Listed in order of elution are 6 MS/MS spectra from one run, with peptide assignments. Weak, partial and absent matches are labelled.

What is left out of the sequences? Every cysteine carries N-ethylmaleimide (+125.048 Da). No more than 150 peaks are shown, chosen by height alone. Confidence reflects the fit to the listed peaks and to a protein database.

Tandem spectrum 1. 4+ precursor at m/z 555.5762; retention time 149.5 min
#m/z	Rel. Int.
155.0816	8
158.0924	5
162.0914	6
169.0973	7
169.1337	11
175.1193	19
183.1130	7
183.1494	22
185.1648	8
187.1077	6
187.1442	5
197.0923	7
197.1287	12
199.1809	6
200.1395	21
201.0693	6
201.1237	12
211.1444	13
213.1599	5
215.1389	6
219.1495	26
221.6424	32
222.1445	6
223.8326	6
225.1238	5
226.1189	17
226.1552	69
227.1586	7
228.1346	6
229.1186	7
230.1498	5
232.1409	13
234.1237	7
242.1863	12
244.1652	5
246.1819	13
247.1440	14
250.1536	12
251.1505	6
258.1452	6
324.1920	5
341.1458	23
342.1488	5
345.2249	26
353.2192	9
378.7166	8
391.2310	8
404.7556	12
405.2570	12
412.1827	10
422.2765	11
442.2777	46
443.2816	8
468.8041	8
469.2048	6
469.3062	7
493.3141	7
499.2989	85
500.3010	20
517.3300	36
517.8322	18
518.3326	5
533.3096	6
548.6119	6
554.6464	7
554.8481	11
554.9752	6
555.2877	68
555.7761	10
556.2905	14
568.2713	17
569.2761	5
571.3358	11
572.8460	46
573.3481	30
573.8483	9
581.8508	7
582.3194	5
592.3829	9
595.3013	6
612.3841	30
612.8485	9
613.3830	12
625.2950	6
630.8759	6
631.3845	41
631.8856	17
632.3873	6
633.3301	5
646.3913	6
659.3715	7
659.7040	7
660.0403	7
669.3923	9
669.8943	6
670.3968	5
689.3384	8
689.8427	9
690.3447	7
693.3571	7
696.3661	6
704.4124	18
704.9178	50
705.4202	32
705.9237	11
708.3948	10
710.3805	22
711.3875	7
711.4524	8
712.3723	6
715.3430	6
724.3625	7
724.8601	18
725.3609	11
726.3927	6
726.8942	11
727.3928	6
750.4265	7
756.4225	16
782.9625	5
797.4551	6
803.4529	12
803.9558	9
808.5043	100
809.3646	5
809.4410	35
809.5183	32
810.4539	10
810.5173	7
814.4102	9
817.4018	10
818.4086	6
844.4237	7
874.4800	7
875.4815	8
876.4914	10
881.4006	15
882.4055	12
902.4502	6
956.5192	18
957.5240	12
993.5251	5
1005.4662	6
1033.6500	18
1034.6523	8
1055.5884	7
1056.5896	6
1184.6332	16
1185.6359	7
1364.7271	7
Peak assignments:
ion	m/z
int(GP)	155.0816
y1-NH3	158.0924
int(PV-CO)	169.1337
y1	175.1193
int(PL-CO)	183.1494
int(VI-CO)	185.1648
int(PV)	197.1287
int(VE-CO)	201.1237
int(PL)	211.1444
int(VI)	213.1599
int(VF-CO)	219.1495
y4²⁺	221.6424
y4²⁺+i	222.1445
int(PQ)	226.1189
int(KP)	226.1552
int(KP)+i	227.1586
int(AGV)	228.1346
int(VE)	229.1186
y2	232.1409
b2	242.1863
int(VF)	247.1440
y5²⁺	250.1536
int(PQD)	341.1458
int(PQD)+i	342.1488
y3	345.2249
y8²⁺	404.7556
y8²⁺+i	405.2570
int(PQDA)	412.1827
int(PKPV)	422.2765
y4	442.2777
y4+i	443.2816
y9²⁺	468.8041
int(PQDAG)	469.2048
y9²⁺+i	469.3062
y5	499.2989
y5+i	500.3010
y10²⁺	517.3300
y10²⁺+i	517.8322
y10²⁺+2i	518.3326
int(PQDAGV)	568.2713
int(PQDAGV)+i	569.2761
y11-H2O²⁺	572.8460
y11-H2O²⁺+i	573.3481
y11-H2O²⁺+2i	573.8483
y11²⁺	581.8508
b5	582.3194
int(PKPVIG)	592.3829
y6	612.3841
y6+i	613.3830
y12²⁺	631.3845
y12²⁺+i	631.8856
y12²⁺+2i	632.3873
y19³⁺	659.3715
y19³⁺+i	659.7040
y19³⁺+2i	660.0403
b7-NH3	693.3571
y13²⁺	704.9178
y13²⁺+i	705.4202
y13²⁺+2i	705.9237
b7	710.3805
b7+i	711.3875
y7	711.4524
y15²⁺	782.9625
b15²⁺	803.4529
b15²⁺+i	803.9558
y8	808.5043
b9	956.5192
b9+i	957.5240
y10	1033.6500
y10+i	1034.6523
b10	1055.5884
b10+i	1056.5896
b11	1184.6332
b11+i	1185.6359
Sequences that fit:
1. LKPQDAGVFVEPKPVIGPLGR via the M+2 peak (confident)
Backbone bonds with an ion: 17 of 20
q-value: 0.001

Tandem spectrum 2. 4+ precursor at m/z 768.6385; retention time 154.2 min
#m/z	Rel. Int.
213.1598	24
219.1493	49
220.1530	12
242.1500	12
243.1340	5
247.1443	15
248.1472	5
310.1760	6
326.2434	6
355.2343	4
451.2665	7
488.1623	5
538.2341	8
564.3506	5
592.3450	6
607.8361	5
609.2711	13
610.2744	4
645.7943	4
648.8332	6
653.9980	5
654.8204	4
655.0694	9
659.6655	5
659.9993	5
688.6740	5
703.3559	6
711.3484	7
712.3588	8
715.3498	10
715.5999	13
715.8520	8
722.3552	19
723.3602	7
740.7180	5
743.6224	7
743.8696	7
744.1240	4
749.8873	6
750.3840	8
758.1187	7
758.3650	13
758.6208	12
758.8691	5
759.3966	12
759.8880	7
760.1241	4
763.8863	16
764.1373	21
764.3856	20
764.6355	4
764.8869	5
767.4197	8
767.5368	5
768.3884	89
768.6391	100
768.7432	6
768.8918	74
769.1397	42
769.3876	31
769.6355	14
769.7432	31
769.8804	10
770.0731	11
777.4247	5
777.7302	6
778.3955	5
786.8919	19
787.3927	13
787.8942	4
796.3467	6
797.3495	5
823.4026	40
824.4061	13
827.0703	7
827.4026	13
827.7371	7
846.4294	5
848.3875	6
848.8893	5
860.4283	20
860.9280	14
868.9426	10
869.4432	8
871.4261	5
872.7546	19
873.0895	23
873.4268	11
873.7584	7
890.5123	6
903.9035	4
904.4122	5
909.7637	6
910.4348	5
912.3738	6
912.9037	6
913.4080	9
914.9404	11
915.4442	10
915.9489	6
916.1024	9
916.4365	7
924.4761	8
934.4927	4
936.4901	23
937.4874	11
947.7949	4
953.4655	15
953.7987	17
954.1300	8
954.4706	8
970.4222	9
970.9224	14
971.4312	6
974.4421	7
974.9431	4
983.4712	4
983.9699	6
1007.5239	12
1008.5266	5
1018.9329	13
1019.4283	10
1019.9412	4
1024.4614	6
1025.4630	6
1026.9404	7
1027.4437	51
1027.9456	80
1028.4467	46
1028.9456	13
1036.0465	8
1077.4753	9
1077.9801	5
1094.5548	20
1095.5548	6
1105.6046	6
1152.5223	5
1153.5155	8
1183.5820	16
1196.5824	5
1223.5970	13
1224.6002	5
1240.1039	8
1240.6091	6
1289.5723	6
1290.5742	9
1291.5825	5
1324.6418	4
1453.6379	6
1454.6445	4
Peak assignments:
ion	m/z
b2	213.1598
int(AGI)	242.1500
y2	310.1760
b3	326.2434
y3	538.2341
a5	564.3506
b5	592.3450
y4	609.2711
y4+i	610.2744
b18³⁺	659.6655
b18³⁺+i	659.9993
b19³⁺	688.6740
b20³⁺	712.3588
y25⁴⁺	715.3498
y25⁴⁺+i	715.5999
y25⁴⁺+2i	715.8520
y5	722.3552
y5+i	723.3602
y26⁴⁺	743.6224
y26⁴⁺+i	743.8696
y26⁴⁺+2i	744.1240
y12²⁺	749.8873
y12²⁺+i	750.3840
parent-H2O⁴⁺	763.8863
parent-NH3⁴⁺	764.1373
parent-NH3⁴⁺+i	764.3856
parent-NH3⁴⁺+2i	764.6355
parent-NH3⁴⁺+3i	764.8869
parent⁴⁺	768.3884
parent⁴⁺+i	768.6391
parent⁴⁺+2i	768.8918
parent⁴⁺+3i	769.1397
b8	777.4247
b15²⁺	786.8919
b15²⁺+i	787.3927
b15²⁺+2i	787.8942
y6	823.4026
y6+i	824.4061
y22³⁺	827.0703
y22³⁺+i	827.4026
y22³⁺+2i	827.7371
b16²⁺	860.4283
b16²⁺+i	860.9280
y14²⁺	871.4261
y23³⁺	872.7546
y23³⁺+i	873.0895
y23³⁺+2i	873.4268
y23³⁺+3i	873.7584
b9	890.5123
y15²⁺	914.9404
y15²⁺+i	915.4442
y15²⁺+2i	915.9489
b17²⁺	924.4761
y7	936.4901
y7+i	937.4874
y25³⁺	953.4655
y25³⁺+i	953.7987
y25³⁺+2i	954.1300
y25³⁺+3i	954.4706
y16²⁺	983.4712
y16²⁺+i	983.9699
y8	1007.5239
y8+i	1008.5266
y9	1094.5548
y9+i	1095.5548
b11	1105.6046
y10	1223.5970
y10+i	1224.6002
y22²⁺	1240.1039
y22²⁺+i	1240.6091
Sequences that fit:
1. VLLEHGAGINTHSNEFKESALTLACYK via the M+1 peak (confident)
Backbone bonds with an ion: 21 of 26
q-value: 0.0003

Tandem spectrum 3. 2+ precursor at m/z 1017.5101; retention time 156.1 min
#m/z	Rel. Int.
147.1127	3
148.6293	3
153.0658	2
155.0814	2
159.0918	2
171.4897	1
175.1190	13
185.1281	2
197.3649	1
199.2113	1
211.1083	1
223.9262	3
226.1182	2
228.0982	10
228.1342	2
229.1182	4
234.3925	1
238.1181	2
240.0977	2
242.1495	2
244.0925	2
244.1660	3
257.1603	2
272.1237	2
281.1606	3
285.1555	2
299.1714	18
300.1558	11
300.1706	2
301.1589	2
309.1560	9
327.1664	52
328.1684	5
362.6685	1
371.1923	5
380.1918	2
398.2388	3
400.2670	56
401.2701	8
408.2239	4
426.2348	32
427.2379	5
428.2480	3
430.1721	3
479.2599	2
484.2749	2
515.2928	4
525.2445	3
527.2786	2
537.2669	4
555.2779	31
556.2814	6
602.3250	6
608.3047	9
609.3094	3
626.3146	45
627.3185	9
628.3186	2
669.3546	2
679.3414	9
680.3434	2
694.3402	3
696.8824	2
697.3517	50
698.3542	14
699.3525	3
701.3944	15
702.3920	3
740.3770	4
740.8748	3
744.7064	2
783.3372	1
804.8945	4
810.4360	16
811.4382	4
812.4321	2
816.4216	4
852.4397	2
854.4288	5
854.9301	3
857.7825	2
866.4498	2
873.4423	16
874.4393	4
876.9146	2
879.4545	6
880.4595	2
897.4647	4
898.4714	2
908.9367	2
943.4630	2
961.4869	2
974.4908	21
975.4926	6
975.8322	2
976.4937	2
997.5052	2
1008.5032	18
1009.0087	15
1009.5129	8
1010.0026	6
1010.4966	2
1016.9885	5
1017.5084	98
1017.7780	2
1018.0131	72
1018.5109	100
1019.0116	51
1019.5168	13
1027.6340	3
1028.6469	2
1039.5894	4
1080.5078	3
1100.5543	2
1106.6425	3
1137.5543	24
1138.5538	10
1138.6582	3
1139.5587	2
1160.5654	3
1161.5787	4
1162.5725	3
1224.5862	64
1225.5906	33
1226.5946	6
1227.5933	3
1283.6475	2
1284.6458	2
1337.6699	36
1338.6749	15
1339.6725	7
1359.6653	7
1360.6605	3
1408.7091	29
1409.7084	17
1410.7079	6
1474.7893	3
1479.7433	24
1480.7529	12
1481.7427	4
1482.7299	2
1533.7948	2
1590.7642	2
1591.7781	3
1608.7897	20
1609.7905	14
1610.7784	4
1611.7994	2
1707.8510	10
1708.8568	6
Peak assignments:
ion	m/z
b2-H2O	153.0658
y1	175.1190
int(AI)	185.1281
int(VE-H2O)	211.1083
b3	228.0982
int(VE)	229.1182
int(EAA)	272.1237
a4	299.1714
int(VEA)	300.1558
int(VEA)+i	301.1589
b4-H2O	309.1560
b4	327.1664
b4+i	328.1684
int(VEAA)	371.1923
a5	398.2388
y3	400.2670
y3+i	401.2701
b5-H2O	408.2239
b5	426.2348
b5+i	427.2379
y4	515.2928
a6	527.2786
b6-H2O	537.2669
b6	555.2779
b6+i	556.2814
y5	602.3250
b7-H2O	608.3047
b7-H2O+i	609.3094
b7	626.3146
b7+i	627.3185
b7+2i	628.3186
a8	669.3546
b8-H2O	679.3414
b8-H2O+i	680.3434
b8	697.3517
b8+i	698.3542
b8+2i	699.3525
y6	701.3944
y6+i	702.3920
y14²⁺	740.3770
y14²⁺+i	740.8748
y15²⁺	804.8945
b9	810.4360
b9+i	811.4382
y7	816.4216
y16²⁺	854.4288
y16²⁺+i	854.9301
y8	873.4423
y8+i	874.4393
b10-H2O	879.4545
b10-H2O+i	880.4595
b10	897.4647
b10+i	898.4714
y9	974.4908
y9+i	975.4926
y9+2i	976.4937
parent-H2O²⁺	1008.5032
parent-H2O²⁺+i	1009.0087
parent-H2O²⁺+2i	1009.5129
parent²⁺	1017.5084
parent²⁺+i	1018.0131
parent²⁺+2i	1018.5109
parent²⁺+3i	1019.0116
y10	1137.5543
y10+i	1138.5538
y10+2i	1139.5587
b12	1161.5787
b12+i	1162.5725
y11	1224.5862
y11+i	1225.5906
y11+2i	1226.5946
y11+3i	1227.5933
y12	1337.6699
y12+i	1338.6749
y12+2i	1339.6725
y13	1408.7091
y13+i	1409.7084
y13+2i	1410.7079
y14	1479.7433
y14+i	1480.7529
y15-H2O	1590.7642
y15-H2O+i	1591.7781
y15	1608.7897
y15+i	1609.7905
y16	1707.8510
y16+i	1708.8568
Sequences that fit:
1. (ac)-AGGVVEAAISYTGDVSDPKR (likely)

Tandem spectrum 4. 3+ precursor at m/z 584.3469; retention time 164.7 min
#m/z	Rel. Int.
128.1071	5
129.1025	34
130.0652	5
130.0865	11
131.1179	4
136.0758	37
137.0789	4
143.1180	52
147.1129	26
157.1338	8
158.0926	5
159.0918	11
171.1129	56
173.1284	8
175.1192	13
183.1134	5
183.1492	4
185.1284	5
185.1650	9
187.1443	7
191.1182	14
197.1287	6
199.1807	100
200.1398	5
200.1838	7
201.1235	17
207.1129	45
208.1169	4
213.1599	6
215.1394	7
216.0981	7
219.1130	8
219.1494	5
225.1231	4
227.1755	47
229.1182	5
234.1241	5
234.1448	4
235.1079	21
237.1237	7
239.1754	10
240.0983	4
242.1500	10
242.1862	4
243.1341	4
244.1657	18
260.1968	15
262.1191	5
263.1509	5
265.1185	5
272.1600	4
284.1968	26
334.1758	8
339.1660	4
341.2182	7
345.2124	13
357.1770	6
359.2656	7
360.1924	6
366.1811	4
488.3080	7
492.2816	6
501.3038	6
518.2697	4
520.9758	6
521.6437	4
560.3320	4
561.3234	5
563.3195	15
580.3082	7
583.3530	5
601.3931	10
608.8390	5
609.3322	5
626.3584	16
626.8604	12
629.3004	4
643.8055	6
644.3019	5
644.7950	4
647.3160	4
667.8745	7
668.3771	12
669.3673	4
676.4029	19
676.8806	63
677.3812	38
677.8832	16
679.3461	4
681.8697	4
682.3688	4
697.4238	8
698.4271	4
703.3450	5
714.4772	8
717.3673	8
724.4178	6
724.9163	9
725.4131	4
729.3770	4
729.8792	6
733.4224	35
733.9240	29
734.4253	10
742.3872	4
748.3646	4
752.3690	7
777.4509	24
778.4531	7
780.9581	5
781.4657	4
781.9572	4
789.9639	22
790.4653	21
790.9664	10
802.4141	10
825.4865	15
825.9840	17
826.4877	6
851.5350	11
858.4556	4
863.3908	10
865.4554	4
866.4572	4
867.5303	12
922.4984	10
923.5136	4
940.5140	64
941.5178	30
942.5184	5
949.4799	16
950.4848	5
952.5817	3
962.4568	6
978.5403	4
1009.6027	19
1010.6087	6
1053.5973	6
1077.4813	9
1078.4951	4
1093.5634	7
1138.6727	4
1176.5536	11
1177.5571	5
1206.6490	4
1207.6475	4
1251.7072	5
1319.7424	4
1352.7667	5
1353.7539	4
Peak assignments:
ion	m/z
y1-H2O	129.1025
y1-NH3	130.0865
a2	143.1180
y1	147.1129
b2	171.1129
y2-H2O	242.1862
y2	260.1968
b3	284.1968
y3	359.2656
y4	488.3080
y10-H2O²⁺	560.3320
y5	601.3931
y11²⁺	626.3584
y11²⁺+i	626.8604
y12-H2O²⁺	667.8745
y12-H2O²⁺+i	668.3771
y12²⁺	676.8806
y12²⁺+i	677.3812
y12²⁺+2i	677.8832
y6	714.4772
y13-H2O²⁺	724.4178
y13-NH3²⁺	724.9163
y13-NH3²⁺+i	725.4131
y13²⁺	733.4224
y13²⁺+i	733.9240
y13²⁺+2i	734.4253
y14-H2O²⁺	780.9581
y14-H2O²⁺+i	781.4657
y14²⁺	789.9639
y14²⁺+i	790.4653
y14²⁺+2i	790.9664
y15²⁺	825.4865
y15²⁺+i	825.9840
y15²⁺+2i	826.4877
y7	851.5350
y8	952.5817
y9	1009.6027
y9+i	1010.6087
y11	1251.7072
Sequences that fit:
1. VALLTNQGTHIIEVLK via the M+2 peak (confident)
Backbone bonds with an ion: 14 of 15
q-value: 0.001
Taxon: Drosophila melanogaster

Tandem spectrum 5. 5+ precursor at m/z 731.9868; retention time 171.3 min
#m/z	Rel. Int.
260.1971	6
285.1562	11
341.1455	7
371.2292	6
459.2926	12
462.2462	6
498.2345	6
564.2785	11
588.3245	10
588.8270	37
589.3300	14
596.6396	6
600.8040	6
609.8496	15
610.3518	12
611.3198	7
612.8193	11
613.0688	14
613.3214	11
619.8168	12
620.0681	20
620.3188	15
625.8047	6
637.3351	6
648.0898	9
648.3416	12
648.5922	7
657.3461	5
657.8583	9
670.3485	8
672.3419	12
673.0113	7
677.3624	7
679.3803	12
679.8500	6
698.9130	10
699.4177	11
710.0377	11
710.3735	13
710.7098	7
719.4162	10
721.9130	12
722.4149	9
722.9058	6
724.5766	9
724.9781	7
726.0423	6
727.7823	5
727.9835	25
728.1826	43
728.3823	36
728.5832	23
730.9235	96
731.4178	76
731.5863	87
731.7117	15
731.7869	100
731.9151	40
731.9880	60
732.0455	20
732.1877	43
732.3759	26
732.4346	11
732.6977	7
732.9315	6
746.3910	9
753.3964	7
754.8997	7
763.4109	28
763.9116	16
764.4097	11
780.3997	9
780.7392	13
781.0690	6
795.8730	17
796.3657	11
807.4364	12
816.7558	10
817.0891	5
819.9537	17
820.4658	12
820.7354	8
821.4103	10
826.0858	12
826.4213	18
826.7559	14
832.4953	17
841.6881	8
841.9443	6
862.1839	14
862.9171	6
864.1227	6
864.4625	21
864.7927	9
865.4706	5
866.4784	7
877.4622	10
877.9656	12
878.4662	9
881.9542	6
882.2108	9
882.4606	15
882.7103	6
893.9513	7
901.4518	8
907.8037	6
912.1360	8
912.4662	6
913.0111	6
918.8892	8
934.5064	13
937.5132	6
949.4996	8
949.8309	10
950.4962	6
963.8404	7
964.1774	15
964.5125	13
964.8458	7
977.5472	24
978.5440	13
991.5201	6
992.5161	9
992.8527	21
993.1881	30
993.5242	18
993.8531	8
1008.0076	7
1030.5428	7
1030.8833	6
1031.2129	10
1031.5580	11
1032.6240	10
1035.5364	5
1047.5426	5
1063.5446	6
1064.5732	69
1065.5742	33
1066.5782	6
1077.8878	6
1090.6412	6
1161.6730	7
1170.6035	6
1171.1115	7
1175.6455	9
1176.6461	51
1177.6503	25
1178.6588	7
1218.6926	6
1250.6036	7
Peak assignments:
ion	m/z
y2	260.1971
int(ISGL)	371.2292
int(LPNH)	462.2462
b5	564.2785
b11²⁺	600.8040
b12-H2O²⁺	648.3416
b12²⁺	657.3461
y11²⁺	657.8583
b18³⁺	672.3419
b6	677.3624
y5	679.3803
b19³⁺	710.0377
b19³⁺+i	710.3735
b19³⁺+2i	710.7098
parent-H2O⁵⁺	727.7823
parent-NH3⁵⁺	727.9835
parent-NH3⁵⁺+i	728.1826
parent-NH3⁵⁺+2i	728.3823
parent-NH3⁵⁺+3i	728.5832
b7-H2O	746.3910
y13-NH3²⁺	754.8997
y13²⁺	763.4109
y13²⁺+i	763.9116
y13²⁺+2i	764.4097
b21³⁺	780.3997
b21³⁺+i	780.7392
b21³⁺+2i	781.0690
y6	807.4364
y14²⁺	819.9537
b8	821.4103
b22³⁺	826.0858
b22³⁺+i	826.4213
b22³⁺+2i	826.7559
y22³⁺	864.1227
y22³⁺+i	864.4625
y22³⁺+2i	864.7927
y15²⁺	877.4622
y15²⁺+i	877.9656
y15²⁺+2i	878.4662
b16²⁺	893.9513
b9	934.5064
b26³⁺	949.4996
b26³⁺+i	949.8309
y25³⁺	963.8404
y25³⁺+i	964.1774
y25³⁺+2i	964.5125
y25³⁺+3i	964.8458
y8	977.5472
y8+i	978.5440
y17²⁺	991.5201
y26³⁺	992.8527
y26³⁺+i	993.1881
y26³⁺+2i	993.5242
y26³⁺+3i	993.8531
b18²⁺	1008.0076
y27³⁺	1030.5428
y27³⁺+i	1030.8833
y27³⁺+2i	1031.2129
y9-NH3	1047.5426
b10	1063.5446
y9	1064.5732
y9+i	1065.5742
y9+2i	1066.5782
y20²⁺	1170.6035
y20²⁺+i	1171.1115
Sequences that fit:
1. KYSGQISGLEHITKEDLDLPNHLSGLQQQYIK via the M+3 peak (confident)
Backbone bonds with an ion: 20 of 31
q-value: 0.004

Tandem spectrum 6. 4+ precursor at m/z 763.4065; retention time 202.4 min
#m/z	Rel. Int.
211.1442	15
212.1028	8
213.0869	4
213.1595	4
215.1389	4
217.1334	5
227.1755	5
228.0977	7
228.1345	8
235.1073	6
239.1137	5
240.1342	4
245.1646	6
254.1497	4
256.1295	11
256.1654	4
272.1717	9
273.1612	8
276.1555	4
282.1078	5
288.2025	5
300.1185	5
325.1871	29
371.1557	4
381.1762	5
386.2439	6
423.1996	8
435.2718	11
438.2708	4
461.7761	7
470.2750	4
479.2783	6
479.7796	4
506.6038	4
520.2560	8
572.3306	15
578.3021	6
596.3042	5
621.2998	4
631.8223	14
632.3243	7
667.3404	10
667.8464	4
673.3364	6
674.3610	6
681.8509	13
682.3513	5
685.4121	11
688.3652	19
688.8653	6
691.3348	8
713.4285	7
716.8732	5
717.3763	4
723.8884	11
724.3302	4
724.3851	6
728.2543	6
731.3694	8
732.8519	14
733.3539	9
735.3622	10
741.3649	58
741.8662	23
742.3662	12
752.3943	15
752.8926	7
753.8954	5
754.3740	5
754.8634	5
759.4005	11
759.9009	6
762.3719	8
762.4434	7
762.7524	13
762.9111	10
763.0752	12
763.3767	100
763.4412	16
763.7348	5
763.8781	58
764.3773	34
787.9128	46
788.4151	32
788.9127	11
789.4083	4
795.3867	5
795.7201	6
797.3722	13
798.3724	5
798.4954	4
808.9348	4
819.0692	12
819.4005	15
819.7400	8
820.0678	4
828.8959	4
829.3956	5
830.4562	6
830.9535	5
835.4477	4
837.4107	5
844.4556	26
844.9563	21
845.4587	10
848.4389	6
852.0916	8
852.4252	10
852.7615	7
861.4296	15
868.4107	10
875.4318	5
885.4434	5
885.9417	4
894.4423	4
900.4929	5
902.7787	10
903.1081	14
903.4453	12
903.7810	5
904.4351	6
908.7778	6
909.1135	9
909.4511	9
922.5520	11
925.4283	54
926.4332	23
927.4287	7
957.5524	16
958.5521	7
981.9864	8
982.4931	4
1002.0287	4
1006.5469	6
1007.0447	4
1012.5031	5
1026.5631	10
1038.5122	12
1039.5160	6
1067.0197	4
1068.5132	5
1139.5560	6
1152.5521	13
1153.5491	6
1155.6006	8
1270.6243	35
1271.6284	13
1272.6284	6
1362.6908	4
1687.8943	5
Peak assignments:
ion	m/z
b4²⁺	212.1028
int(LAA)	256.1654
y2	276.1555
int(PLN)	325.1871
b4	423.1996
int(LPLN)	438.2708
b15³⁺	506.6038
b5	520.2560
b11²⁺	596.3042
b6	621.2998
b12²⁺	631.8223
b12²⁺+i	632.3243
y13-NH3²⁺	673.3364
y13²⁺	681.8509
y13²⁺+i	682.3513
b13²⁺	688.3652
b13²⁺+i	688.8653
b14²⁺	723.8884
b14²⁺+i	724.3851
b15²⁺	759.4005
b15²⁺+i	759.9009
b16²⁺	787.9128
b16²⁺+i	788.4151
b16²⁺+2i	788.9127
b16²⁺+3i	789.4083
y7	797.3722
y7+i	798.3724
b17-H2O²⁺	835.4477
b17²⁺	844.4556
b17²⁺+i	844.9563
b17²⁺+2i	845.4587
y9-CH4SO	861.4296
y8	868.4107
y9	925.4283
y9+i	926.4332
y9+2i	927.4287
b20²⁺	1006.5469
b20²⁺+i	1007.0447
y10	1038.5122
y10+i	1039.5160
y11	1152.5521
y11+i	1153.5491
y13	1362.6908
b17	1687.8943
Sequences that fit:
1. GDLHPTKEELAALAAGLPLNLGASM(ox)SSIEK via the M+1 peak (confident)
Backbone bonds with an ion: 16 of 29
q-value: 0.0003
Taxon: Drosophila melanogaster

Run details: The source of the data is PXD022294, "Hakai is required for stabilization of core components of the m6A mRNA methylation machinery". Organism: Drosophila melanogaster. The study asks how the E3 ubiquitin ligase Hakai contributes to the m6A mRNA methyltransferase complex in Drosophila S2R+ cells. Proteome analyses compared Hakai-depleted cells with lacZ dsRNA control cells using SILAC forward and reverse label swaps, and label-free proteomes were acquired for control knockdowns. Conditions of this sample: strain: S2R+; material: cells; genotype: control knockdown (lacZ dsRNA). Protease for the digest: trypsin. The peptide ions were fragmented by HCD; the mass spectrometer was Q Exactive Plus.